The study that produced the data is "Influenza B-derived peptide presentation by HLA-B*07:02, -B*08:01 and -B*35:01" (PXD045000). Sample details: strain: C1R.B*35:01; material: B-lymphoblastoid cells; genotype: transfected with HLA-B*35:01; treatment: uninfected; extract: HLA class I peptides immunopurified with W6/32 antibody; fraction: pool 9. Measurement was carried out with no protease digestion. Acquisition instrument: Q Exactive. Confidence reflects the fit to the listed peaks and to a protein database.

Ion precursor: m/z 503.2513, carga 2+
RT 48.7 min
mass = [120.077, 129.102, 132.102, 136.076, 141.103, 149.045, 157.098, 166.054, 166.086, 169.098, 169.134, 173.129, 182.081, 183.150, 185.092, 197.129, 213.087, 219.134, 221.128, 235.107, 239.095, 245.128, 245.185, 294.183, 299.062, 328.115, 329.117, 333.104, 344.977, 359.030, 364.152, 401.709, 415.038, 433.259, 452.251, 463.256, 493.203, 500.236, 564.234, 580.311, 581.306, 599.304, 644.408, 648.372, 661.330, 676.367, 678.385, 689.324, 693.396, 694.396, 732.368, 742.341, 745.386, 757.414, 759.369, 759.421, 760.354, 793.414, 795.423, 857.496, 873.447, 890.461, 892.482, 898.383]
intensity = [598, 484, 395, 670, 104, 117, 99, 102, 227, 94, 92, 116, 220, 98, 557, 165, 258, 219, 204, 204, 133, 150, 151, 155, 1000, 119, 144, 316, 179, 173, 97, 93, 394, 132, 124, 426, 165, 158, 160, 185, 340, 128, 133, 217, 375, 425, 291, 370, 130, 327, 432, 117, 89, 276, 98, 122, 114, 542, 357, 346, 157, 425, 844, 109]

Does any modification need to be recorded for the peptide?
No reportable modification.

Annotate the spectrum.
132.10 (y1 +L), 219.13 (y2 +S), 463.26 (y4 +PF), 678.39 (y6 +SK), 793.41 (y7 +D), 890.46 (y8 +P), 213.09 (b2 +DP), 328.12 (b3 +D), 873.45 (y8-NH3), 185.09 (a2)

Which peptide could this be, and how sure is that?
DPDSKPFSL (confidence 99%)

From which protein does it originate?
Septin-6 (SEPTIN6, Q14141), residues 312 to 320; it is shared, with other genes numbering 1.

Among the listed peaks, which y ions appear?
y1, y2, y4, y6, y7 and y8.

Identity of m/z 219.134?
The ion at m/z 219.134 is y2, corresponding to the last 2 residues (SL), charge 1+.